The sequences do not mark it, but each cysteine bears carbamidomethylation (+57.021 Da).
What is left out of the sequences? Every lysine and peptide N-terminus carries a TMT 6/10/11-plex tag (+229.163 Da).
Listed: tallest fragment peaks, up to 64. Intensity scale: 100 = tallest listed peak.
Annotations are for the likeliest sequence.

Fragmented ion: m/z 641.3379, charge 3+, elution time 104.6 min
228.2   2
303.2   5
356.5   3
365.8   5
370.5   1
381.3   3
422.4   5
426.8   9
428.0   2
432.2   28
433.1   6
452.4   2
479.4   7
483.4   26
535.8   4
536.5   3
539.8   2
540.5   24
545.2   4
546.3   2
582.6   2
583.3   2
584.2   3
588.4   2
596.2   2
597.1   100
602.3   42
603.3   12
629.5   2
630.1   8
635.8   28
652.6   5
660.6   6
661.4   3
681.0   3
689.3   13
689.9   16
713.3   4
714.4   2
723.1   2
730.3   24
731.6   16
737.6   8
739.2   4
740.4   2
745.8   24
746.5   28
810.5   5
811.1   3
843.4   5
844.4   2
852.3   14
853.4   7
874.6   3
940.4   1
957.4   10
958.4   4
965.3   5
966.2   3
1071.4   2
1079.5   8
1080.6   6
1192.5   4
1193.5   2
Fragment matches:
303.2: y2
432.2: y3
545.2: y4
602.3: y5
730.3: y6
365.8: y6^2
843.4: y7
957.4: y8
479.4: y8^2
535.8: y9^2
739.2: b4
852.3: b5
426.8: b5^2
965.3: b6
483.4: b6^2
1079.5: b7
540.5: b7^2
1192.5: b8
597.1: b8^2
689.3: b10^2
745.8: b11^2
810.5: b12^2
584.2: y5-18
713.3: y6-17
433.1: y3 13C
603.3: y5 13C
714.4: y6-17 13C
740.4: b4 13C
844.4: y7 13C
853.4: b5 13C
958.4: y8 13C
966.2: b6 13C
1080.6: b7 13C
1193.5: b8 13C
Sequence: GYECILNIQGIEQR - firm, 99%
Matched intensity: 71%; Backbone bonds with an ion: 9 of 13; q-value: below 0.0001; Observed mass: 1920.992 Da; Order taken from the database: G1-C4, Q13-R14

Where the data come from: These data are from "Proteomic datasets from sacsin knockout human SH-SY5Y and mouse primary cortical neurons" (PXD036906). The sample derives from Mus musculus. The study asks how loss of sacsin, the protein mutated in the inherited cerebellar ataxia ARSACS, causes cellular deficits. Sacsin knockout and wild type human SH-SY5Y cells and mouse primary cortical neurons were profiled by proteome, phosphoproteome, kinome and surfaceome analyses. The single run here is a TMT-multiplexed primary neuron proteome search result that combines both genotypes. The peptides result from digestion with trypsin. Ion dissociation was performed by CID. Fragment masses are of low resolution, good to about 0.5 m/z.